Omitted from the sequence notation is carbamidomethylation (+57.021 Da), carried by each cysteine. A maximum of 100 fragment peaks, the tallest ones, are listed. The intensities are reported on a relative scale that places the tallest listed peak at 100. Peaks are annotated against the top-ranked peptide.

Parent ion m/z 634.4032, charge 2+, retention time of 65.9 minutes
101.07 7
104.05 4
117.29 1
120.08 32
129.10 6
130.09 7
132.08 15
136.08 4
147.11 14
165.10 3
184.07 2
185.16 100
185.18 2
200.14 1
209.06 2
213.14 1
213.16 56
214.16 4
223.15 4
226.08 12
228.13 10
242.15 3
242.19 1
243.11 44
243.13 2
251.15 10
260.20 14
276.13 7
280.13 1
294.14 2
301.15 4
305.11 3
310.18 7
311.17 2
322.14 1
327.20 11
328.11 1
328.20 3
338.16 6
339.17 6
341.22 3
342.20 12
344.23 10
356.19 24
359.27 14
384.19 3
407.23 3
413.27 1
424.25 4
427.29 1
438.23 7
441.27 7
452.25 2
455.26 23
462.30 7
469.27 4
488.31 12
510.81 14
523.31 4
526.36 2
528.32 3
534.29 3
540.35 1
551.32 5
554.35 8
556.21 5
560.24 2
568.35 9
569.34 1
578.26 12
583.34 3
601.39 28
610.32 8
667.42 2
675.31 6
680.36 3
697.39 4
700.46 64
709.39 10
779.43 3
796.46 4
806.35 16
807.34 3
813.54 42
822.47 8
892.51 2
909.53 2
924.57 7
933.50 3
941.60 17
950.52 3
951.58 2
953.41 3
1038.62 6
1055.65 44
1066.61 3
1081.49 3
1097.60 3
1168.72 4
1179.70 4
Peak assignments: a2 185.16 | y6 700.46 | b2 213.16 | y9 1055.65 | NQ internal 243.11 | y7 813.54 | y5 601.39 | LNQ internal 356.19 | b4 455.26 | y8 941.60 | y3 359.27 | y2 260.20 | y1 147.11 | y4 488.31 | VLE internal 342.20 | b3 327.20 | LN internal 228.13 | b5 568.35 | y8-H2O²⁺ 462.30 | VLEV internal 441.27 | y8-NH3 924.57 | b3-NH3 310.18 | y1-NH3 130.09 | b4-NH3 438.23 | immonium Q 101.07 | y9-NH3 1038.62 | y1-H2O 129.10 | b5-NH3 551.32 | y10 1168.72 | LNQI internal 469.27 | y9²⁺ 528.32 | QIV internal 341.22 | QI internal 242.15 | b8-NH3 892.51 | b8 909.53 | LE internal 243.13 | LN-CO internal 200.14 | a5 540.35 | y2-H2O 242.19
Putative peptide: VLNQIVLEVLK
Assignment confidence: near certain
PTMs: none; Elemental formula: C59H106N14O16; Calculated mass: 1266.7911 Da; Explained intensity: 68%; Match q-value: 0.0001; Protein match: Uncharacterized protein (PSYICH_LOCUS1829, A0A9P0CFR6); Protein's organism: Psylliodes chrysocephalus

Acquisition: Organism: Psylliodes chrysocephalus. Sample details: material: whole body, adult females (pool of 4). The protein sample was treated with trypsin for digestion. Acquisition details: instrument Q Exactive, fragmentation HCD.